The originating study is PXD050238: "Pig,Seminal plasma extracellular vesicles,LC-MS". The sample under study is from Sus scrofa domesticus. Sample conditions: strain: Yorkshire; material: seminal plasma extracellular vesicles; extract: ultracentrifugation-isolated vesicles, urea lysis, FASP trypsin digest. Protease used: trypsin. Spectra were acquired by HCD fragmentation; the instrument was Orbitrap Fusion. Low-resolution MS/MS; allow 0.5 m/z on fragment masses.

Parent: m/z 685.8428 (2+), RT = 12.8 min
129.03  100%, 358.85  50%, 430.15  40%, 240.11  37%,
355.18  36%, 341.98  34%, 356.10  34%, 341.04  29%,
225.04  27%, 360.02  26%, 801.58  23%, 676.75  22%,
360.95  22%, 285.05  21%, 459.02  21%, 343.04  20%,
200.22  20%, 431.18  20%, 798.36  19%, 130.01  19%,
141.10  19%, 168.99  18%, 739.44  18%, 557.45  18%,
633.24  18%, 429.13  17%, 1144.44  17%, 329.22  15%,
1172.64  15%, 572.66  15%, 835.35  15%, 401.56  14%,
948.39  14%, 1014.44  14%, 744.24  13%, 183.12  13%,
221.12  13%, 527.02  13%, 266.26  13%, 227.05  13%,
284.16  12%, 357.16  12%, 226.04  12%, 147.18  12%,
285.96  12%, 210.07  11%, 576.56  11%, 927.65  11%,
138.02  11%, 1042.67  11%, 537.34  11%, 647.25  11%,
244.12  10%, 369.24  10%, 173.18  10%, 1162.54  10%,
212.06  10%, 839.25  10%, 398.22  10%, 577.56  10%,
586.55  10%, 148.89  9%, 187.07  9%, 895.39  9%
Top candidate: AKEDELGLC[Carbamidomethyl]AHK (prob. 0.99)
Modified residues: carbamidomethylation on C9
Precursor mass error: +3.7 ppm
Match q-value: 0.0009
Neutral mass: 1369.671 Da
Residues whose order the peaks leave open: A1-K2, D4-E5, L6-C9
Explained peaks: 129.03 (y1-H2O) | 147.18 (y1) | 183.12 (b2-NH3) | 200.22 (b2) | 284.16 (y2) | 329.22 (b3) | 355.18 (y3) | 586.55 (y10 2+) | 676.75 (precursor-H2O 2+) | 798.36 (y7) | 1042.67 (y9)